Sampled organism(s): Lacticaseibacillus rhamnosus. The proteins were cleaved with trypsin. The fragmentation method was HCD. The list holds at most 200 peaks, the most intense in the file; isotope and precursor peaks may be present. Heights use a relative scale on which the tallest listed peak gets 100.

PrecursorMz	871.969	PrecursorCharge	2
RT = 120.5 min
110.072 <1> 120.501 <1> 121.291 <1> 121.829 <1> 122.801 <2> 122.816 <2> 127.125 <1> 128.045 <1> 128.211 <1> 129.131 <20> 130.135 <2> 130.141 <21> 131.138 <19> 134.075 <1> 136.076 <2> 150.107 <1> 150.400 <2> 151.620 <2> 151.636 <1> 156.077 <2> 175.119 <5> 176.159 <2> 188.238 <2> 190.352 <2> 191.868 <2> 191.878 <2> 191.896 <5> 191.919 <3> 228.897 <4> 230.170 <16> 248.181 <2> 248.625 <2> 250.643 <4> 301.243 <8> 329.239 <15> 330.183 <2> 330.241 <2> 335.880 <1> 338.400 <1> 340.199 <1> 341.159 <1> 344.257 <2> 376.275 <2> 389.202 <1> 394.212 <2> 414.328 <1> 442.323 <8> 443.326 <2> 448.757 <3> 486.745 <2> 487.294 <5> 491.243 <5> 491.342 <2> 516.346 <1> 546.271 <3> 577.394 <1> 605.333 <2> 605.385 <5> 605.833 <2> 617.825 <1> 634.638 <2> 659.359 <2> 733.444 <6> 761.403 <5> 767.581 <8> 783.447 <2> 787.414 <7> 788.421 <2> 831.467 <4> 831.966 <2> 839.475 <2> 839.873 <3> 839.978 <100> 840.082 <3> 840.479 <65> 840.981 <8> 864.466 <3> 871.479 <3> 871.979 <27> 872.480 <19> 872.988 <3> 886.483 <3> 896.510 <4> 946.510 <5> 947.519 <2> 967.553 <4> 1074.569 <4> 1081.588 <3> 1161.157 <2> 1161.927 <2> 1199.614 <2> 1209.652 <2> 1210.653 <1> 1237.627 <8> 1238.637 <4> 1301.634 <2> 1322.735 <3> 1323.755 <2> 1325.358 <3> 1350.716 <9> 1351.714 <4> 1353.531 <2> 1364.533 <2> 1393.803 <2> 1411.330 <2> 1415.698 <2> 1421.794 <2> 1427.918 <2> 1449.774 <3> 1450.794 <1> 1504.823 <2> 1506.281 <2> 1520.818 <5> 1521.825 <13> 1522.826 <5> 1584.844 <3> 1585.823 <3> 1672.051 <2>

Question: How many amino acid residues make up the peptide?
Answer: 12 residues in total.

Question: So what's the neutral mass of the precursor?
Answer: Subtract 1.00728 from the m/z and multiply the result by 2: 1741.923 Da.

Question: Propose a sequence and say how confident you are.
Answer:
  [TMT6plex]-VIYQYANQLVM[Oxidation]R: fairly high

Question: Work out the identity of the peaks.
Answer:
* 839.98 = parent-CH4SO(2+)
* 840.48 = parent-CH4SO(2+)+i
* 871.98 = parent(2+)
* 130.14 = reporter ion
* 129.13 = reporter ion
* 131.14 = reporter ion
* 872.48 = parent(2+)+i
* 230.17 = intact tag
* 329.24 = b1
* 1350.72 = y11-CH4SO
* 840.98 = parent-CH4SO(2+)+2i
* 442.32 = b2
* 1237.63 = y10-CH4SO
* 301.24 = a1
* 733.44 = b4
* 175.12 = y1
* 946.51 = y8-CH4SO
* 605.39 = b3
* 967.55 = b6
* 1074.57 = y9-CH4SO
* 1351.71 = y11-CH4SO+i
* 1238.64 = y10-CH4SO+i
* 896.51 = b5
* 872.99 = parent(2+)+2i
* 1322.74 = b9
* 1081.59 = b7
* 1421.79 = b10
* 783.45 = y7-CH4SO
* 1209.65 = b8
* 130.14 = reporter ion
* 1393.80 = a10
* 947.52 = y8-CH4SO+i
* 330.24 = b1+i
* 136.08 = imm(Y)
* 1301.63 = y10
* 443.33 = b2+i
* 414.33 = a2
* 577.39 = a3
* 1210.65 = b8+i
* 127.13 = reporter ion

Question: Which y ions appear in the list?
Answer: y1 and y10.

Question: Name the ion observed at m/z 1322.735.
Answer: m/z 1322.735 = b9; the first 9 residues (VIYQYANQL), charge 1+.